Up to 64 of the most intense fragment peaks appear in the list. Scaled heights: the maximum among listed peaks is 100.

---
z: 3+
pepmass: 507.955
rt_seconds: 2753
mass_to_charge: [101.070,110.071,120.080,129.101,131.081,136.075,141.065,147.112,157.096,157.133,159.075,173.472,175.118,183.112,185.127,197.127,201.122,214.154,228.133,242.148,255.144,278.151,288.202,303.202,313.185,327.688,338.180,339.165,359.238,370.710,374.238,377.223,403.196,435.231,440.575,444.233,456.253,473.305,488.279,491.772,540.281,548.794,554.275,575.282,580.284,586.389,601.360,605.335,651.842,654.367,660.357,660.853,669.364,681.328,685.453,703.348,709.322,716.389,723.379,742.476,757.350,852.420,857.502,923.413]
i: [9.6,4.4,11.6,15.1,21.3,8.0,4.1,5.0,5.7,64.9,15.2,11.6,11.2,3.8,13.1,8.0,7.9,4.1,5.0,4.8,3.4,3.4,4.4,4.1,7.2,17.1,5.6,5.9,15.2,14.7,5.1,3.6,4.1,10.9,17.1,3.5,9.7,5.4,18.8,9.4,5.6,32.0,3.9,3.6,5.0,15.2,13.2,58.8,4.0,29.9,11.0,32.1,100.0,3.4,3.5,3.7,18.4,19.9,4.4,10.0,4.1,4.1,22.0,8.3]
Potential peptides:
1. AIQLNLEQRPSPR [99%]
Elemental formula: C65H112N22O20
Calculated mass: 1520.8423 Da
Matched intensity: 51%
Backbone bonds with an ion: 8 of 12
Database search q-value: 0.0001
Precursor neutral mass: 1520.843 Da
Annotated peaks: y11++ (669.364) | a2 (157.133) | y10++ (605.335) | y11-NH3++ (660.853) | y9++ (548.794) | y6++ (370.710) | b2 (185.127) | y1 (175.118) | y11-H2O++ (660.357) | y7++ (435.231) | y4 (456.253) | imm(Q) (101.070) | y8++ (491.772) | b3 (313.185) | y9-NH3++ (540.281) | LN internal (228.133) | IQ internal (242.148) | y6-NH3 (723.379) | y7-NH3 (852.420) | IQ-CO internal (214.154) | y2-NH3 (255.144)

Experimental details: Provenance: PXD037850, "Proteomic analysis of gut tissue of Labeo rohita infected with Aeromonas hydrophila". Sample species: Labeo rohita. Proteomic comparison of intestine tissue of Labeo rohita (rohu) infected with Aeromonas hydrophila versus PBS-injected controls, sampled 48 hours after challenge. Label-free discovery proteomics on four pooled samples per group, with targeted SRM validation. Recorded for this sample: material: intestine tissue; treatment: vehicle (PBS injection); time: 48 hours post infection. For digestion, trypsin was used. How were the spectra acquired? On Orbitrap Fusion, using HCD.